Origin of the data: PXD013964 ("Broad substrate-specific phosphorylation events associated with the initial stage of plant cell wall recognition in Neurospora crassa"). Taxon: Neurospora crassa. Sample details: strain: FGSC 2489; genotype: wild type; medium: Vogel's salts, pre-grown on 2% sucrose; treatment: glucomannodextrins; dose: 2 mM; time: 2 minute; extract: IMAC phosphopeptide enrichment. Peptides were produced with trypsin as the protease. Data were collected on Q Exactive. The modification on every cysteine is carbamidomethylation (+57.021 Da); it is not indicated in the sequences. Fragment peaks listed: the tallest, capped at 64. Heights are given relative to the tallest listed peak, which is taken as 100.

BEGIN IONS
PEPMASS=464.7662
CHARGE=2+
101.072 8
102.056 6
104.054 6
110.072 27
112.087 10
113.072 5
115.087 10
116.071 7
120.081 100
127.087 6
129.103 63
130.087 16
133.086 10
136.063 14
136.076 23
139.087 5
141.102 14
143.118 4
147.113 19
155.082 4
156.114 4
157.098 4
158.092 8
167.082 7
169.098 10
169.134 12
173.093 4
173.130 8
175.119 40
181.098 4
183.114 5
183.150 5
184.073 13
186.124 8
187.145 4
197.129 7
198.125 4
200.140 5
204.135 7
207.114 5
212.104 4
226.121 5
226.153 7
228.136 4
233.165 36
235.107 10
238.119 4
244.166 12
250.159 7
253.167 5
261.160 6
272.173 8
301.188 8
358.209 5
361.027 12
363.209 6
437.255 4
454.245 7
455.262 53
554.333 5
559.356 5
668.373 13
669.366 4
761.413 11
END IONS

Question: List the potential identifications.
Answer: FINVPGGPK (0.99)

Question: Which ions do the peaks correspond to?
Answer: [(120.08, "F immonium"), (129.10, "y1-H2O"), (130.09, "y1-NH3"), (147.11, "y1"), (212.10, "int. PGG"), (228.14, "y5++"), (233.17, "a2"), (244.17, "y2"), (261.16, "b2"), (301.19, "y3"), (358.21, "y4"), (455.26, "y5"), (554.33, "y6"), (668.37, "y7")]

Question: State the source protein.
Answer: Benzoate 4-monooxygenase cytochrome P450 (NCU06327, V5IQ66), residues 184 to 192.

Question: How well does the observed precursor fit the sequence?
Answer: Referenced to the computed m/z of 464.7662, the error is 0.0 ppm.

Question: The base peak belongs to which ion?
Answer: Assignment for m/z 120.081: F immonium, i.e. the immonium ion of phenylalanine.